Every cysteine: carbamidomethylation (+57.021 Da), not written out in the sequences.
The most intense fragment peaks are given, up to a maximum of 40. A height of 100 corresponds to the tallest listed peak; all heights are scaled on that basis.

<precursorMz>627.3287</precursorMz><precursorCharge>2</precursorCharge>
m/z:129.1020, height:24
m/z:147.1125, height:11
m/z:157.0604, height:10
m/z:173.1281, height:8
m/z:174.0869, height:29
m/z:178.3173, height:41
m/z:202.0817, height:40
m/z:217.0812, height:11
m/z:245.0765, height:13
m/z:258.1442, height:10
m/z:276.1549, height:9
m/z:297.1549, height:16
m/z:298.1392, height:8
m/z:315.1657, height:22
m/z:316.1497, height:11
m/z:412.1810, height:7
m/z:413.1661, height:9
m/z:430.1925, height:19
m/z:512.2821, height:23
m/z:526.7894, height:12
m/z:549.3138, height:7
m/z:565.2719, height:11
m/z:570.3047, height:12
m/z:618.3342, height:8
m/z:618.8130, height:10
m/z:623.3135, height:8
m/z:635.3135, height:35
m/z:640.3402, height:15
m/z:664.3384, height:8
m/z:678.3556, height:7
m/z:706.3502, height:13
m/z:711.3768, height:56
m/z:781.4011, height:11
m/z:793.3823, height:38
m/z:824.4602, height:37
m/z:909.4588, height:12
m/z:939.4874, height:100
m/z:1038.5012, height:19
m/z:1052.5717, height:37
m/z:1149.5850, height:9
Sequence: NSLDLAQHVEK
Assignment confidence: firm, 99%
Modifications: none
Elemental formula: C53H88N16O19
Mass error: +1.3 ppm
Share of listed intensity explained: 67%
Backbone bonds with an ion: 9 of 10
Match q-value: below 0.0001
What each peak is: 129.1020: y1-18; 147.1125: y1; 174.0869: a2; 202.0817: b2; 258.1442: y2-18; 276.1549: y2; 297.1549: b3-18; 298.1392: b3-17; 315.1657: b3; 316.1497: int SLD; 412.1810: b4-18; 413.1661: b4-17; 430.1925: b4; 512.2821: y4; 526.7894: y9^2; 570.3047: y10^2; 618.8130: p-17^2; 623.3135: y5-17; 640.3402: y5; 711.3768: y6; 824.4602: y7; 939.4874: y8; 1052.5717: y9

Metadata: Protein cleavage by trypsin. Fragment ions were generated by HCD.